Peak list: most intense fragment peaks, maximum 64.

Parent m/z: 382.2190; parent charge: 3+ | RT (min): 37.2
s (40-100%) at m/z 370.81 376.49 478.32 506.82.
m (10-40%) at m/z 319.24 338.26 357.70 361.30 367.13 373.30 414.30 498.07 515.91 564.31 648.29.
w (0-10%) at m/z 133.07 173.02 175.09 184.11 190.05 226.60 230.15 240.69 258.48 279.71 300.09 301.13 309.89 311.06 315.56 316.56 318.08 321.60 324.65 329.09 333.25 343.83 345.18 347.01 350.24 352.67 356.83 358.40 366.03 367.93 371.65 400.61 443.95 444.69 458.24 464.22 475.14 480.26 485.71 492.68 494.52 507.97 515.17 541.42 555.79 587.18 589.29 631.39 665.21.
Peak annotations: 133.07 y1; 190.05 y2; 665.21 y6; 367.13 b1; 480.26 b2; 357.70 b4^2; 414.30 b5^2; 478.32 b6^2; 319.24 b6^3; 506.82 b7^2; 338.26 b7^3; 173.02 y2-NH3; 648.29 y6-NH3; 376.49 parent-H2O^3
Proposed peptides:
- (+229.16)-HIPHIQGN (secure, 99%)
Formula: C48[13C]4H82N15[15N]O13 | Calculated monoisotopic mass: 1143.6352 Da | Precursor mass error: -0.0 ppm | Explained intensity: 58% | Bond coverage: 6 of 7 | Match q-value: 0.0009 | Neutral mass: 1143.635 Da

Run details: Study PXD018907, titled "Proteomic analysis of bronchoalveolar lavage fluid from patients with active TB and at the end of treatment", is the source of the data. Sample species: Homo sapiens. Sample conditions: material: bronchoalveolar lavage fluid supernatant; mixed groups: active TB pretreatment and end of treatment in one TMT set; extract: albumin and IgG depleted, C18 StageTip fractionated peptides; fraction: fraction 3. Protein digestion was performed with trypsin. Precursors were fragmented using CID; instrument: Orbitrap Fusion Lumos. Low-resolution MS/MS; allow 0.5 m/z on fragment masses.